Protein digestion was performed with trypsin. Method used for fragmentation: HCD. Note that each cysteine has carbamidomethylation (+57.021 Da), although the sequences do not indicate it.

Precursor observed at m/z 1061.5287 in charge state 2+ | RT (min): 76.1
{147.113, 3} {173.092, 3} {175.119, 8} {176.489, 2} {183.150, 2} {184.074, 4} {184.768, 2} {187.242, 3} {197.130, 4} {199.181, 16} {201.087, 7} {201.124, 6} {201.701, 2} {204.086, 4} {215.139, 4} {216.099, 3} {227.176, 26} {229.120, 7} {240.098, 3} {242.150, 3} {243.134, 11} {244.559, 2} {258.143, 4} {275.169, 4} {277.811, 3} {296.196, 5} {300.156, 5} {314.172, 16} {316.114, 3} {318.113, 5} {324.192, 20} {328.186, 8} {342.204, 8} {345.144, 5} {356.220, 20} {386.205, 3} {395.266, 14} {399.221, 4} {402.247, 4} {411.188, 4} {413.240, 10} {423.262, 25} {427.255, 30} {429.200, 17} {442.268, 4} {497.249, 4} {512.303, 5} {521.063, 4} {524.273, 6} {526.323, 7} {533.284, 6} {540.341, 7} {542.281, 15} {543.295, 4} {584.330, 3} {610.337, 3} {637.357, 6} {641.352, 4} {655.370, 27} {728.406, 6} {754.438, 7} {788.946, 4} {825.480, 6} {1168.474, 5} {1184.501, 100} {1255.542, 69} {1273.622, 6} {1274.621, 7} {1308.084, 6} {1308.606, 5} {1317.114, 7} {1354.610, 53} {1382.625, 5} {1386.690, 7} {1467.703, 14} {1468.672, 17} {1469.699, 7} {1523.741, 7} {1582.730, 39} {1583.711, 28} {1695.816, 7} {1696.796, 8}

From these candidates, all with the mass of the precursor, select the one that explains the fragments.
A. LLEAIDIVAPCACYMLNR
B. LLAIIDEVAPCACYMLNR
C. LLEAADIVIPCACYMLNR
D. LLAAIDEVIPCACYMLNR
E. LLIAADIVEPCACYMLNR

LLEAIDIVAPCACYMLNR, labeled A. b and y ion matches: 14 for A, 7 for B, 9 for C, 6 for D and 5 for E.

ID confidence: 0.99
Peaks accounted for:
- 175.119: y1
- 402.247: y3
- 533.284: y4
- 1184.501: y9
- 1255.542: y10
- 1354.610: y11
- 1467.703: y12
- 1582.730: y13
- 1695.816: y14
- 227.176: b2
- 356.220: b3
- 427.255: b4
- 540.341: b5
- 655.370: b6
- 637.357: b6-H2O
- 199.181: a2
- 173.092: internal EA-CO
- 201.087: internal EA
- 201.124: internal ID-CO
- 215.139: internal LE-CO
- 229.120: internal ID
- 243.134: internal LE
- 300.156: internal AID
- 314.172: internal LEA
- 328.186: internal DIV
- 342.204: internal IDI
- 413.240: internal AIDI
- 429.200: internal EAID